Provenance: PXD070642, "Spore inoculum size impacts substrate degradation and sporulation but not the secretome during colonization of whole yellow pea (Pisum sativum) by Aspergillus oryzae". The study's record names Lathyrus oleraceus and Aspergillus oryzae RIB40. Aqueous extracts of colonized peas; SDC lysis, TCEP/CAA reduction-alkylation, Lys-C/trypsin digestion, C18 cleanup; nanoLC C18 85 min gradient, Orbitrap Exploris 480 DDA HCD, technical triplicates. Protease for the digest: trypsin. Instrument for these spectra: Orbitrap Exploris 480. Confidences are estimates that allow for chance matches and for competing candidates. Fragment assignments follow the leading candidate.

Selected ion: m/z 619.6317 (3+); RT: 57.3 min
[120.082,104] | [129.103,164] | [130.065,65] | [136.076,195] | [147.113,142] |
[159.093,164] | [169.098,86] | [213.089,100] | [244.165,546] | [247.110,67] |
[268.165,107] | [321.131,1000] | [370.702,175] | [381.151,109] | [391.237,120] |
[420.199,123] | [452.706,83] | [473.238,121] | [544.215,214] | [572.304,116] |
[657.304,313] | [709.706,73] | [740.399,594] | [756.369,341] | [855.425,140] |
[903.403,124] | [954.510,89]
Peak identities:
mz,ion
147.113,y1 +K
473.238,y3 +YY
572.304,y4 +V
740.399,y6 +PA
370.702,y6++
855.425,y7 +D
381.151,b3 +DQH
544.215,b4 +Y
657.304,b5 +I
756.369,b6 +V
903.403,b7 +M[Oxidation]
129.103,y1-H2O
169.098,internal PA
213.089,internal DP
247.110,internal VM[Oxidation]
268.165,internal PAV
136.076,imm(Y)
Leading candidate: DQHYIVM[Oxidation]VDPAVYYK (confidence 99%)
Molecular formula: C86H125N19O25S
Monoisotopic mass: 1855.8815 Da
Intensity explained: 57%
Bond coverage: 10 of 14
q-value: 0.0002
Source protein: DNA, SC038 (AO090038000471, Q2U2F8)
Protein's organism: Aspergillus oryzae
Measured neutral mass: 1855.873 Da
Order not shown by the fragments: D1-H3, P10-A11